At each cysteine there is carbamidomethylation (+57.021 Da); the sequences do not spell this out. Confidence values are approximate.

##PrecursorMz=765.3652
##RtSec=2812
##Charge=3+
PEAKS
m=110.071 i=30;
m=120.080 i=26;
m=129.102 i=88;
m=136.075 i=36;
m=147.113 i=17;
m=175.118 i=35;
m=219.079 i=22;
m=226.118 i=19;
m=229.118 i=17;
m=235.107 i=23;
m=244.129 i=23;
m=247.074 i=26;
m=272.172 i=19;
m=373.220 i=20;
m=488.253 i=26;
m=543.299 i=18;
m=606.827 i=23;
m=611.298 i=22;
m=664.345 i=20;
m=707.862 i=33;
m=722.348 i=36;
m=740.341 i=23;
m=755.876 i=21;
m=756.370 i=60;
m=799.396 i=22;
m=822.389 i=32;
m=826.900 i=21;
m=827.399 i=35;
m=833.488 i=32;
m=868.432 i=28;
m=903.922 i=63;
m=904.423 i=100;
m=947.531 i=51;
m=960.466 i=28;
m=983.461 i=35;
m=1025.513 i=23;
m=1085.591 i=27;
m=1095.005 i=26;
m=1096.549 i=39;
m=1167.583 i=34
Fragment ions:
y1: 175.118
y5: 611.298
y6: 740.341
y7: 868.432
y8: 983.461
y9: 1096.549
y10: 1167.583
y14^2: 822.389
y15^2: 903.922
y16^2: 960.466
b2: 247.074
b4: 488.253
b6: 722.348
a2: 219.079
immonium F: 120.080
immonium Y: 136.075
y15^2+i: 904.423
Hits:
1) MN[Deamidated]KIYAEFEALDKEYAAMR: 95%
Modifications: deamidation on N2; Calculated mass: 2293.0759 Da; Precursor mass error: -0.9 ppm; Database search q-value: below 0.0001; Measured neutral mass: 2293.074 Da; Residues the ladder does not order: M1-N2, E7-E9, Y15-M18

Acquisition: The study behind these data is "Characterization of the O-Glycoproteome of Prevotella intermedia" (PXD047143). The sample analysed here came from Prevotella intermedia ATCC 25611 = DSM 20706. The sample: strain: ATCC 25611. Digestion: trypsin. Measurements were performed with Orbitrap Fusion Lumos as the instrument.